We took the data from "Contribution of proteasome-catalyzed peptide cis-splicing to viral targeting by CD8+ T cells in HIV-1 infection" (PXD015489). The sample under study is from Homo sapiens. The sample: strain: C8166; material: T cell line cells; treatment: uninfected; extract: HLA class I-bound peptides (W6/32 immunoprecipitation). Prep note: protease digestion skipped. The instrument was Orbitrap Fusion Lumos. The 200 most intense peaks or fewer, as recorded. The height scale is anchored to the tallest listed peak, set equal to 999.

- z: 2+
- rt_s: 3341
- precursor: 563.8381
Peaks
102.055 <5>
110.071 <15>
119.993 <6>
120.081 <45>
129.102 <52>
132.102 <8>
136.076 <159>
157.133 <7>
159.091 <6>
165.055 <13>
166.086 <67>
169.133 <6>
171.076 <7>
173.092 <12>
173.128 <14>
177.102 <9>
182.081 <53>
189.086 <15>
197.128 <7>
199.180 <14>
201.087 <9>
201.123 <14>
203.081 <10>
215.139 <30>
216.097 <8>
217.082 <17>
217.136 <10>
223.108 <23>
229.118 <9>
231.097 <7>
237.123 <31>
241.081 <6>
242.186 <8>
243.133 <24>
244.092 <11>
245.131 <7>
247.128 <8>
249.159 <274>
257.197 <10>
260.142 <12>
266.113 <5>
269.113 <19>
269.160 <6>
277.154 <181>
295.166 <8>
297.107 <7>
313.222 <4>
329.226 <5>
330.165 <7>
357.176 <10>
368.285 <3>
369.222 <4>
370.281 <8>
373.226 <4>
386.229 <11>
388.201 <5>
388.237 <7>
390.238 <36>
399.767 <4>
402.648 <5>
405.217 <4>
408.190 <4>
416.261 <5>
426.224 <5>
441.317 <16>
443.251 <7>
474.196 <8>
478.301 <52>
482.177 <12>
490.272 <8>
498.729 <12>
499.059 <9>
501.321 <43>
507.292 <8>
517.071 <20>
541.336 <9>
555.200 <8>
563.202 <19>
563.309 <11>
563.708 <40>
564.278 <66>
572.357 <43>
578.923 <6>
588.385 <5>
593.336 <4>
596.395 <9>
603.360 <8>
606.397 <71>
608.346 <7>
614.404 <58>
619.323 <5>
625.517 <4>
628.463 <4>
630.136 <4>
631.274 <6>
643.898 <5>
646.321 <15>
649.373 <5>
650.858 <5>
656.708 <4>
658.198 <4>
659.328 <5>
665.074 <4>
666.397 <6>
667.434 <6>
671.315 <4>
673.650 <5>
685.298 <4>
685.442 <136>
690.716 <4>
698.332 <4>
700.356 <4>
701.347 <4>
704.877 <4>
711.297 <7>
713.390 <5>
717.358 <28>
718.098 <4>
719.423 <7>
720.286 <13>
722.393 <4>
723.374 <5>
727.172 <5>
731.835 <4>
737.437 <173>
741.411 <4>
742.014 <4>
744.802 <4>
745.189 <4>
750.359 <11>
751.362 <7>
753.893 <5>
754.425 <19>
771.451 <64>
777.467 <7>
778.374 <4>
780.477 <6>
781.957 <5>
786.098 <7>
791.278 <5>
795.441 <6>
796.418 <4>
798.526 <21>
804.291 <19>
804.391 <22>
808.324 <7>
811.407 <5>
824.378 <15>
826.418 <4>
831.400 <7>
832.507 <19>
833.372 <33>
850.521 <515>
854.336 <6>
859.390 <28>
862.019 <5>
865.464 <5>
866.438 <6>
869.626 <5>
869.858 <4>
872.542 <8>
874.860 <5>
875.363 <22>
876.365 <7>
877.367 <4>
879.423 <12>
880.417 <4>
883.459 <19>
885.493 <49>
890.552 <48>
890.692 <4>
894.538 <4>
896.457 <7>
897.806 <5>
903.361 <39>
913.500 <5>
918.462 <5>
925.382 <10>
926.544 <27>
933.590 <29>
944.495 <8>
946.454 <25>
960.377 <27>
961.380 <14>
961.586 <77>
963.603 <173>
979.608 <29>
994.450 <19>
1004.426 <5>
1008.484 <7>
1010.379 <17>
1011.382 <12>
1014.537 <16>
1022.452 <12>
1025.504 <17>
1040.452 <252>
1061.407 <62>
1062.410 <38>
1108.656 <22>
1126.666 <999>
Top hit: YLLMKKLAF (prob. 0.99)
Molecular formula: C56H91N11O11S
Theoretical neutral mass: 1125.6620 Da
Precursor error: -0.3 ppm
Matched intensity: 56%
Bonds covered: 8 of 8
Residues whose order the peaks leave open: none
Peak identities:
ion	m/z
imm(F)	120.08
imm(Y)	136.08
y_1	166.09
internal-LM-CO	217.14
y_2	237.12
internal-KL	242.19
internal-LM	245.13
a_2	249.16
internal-KK	257.20
internal-MK	260.14
b_2	277.15
internal-KLA	313.22
y_6^2	369.22
internal-KKL	370.28
internal-LMK	373.23
internal-MKK	388.24
b_3	390.24
internal-KKLA	441.32
y_4	478.30
internal-LMKK	501.32
y_5	606.40
b_5	649.37
y_6	737.44
b_6	777.47
y_7	850.52
b_7-H2O	872.54
b_7	890.55
a_8	933.59
b_8	961.59
y_8	963.60
prec	1126.67